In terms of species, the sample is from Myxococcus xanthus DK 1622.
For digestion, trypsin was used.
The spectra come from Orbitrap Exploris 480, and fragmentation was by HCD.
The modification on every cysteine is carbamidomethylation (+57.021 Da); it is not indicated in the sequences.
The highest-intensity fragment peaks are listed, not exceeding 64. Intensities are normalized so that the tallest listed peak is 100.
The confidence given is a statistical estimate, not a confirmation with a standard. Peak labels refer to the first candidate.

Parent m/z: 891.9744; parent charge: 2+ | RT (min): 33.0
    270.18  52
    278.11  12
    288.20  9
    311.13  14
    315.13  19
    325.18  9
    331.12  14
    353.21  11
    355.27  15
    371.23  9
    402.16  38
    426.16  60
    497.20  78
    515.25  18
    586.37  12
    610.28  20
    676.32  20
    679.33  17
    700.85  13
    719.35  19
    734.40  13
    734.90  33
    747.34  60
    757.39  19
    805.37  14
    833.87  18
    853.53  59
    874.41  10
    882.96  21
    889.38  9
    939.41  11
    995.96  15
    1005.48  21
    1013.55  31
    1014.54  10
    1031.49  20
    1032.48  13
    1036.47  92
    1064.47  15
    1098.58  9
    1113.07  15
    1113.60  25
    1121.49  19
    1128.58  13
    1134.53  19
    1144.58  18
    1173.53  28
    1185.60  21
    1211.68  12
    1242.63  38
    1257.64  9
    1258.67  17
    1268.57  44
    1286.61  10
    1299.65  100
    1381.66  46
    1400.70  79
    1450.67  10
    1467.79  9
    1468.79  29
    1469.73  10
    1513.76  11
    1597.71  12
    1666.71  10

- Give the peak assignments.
  270.18	b3
288.20	y2
586.37	y5
700.85	y14++
757.39	y15++
853.53	y8
1013.55	y9
1128.58	y10
1185.60	y11
1242.63	y12
1299.65	y13
1400.70	y14

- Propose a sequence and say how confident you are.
  LGVLTGGGDCPGLNALIR (probable)
Looks chimeric with: KLIELVEESGISELEISEGEESVR/3 at m/z 892.13, with b3 355.27, y6 676.32, y7 805.37, y9 1005.48, y10 1134.53, b11 1211.68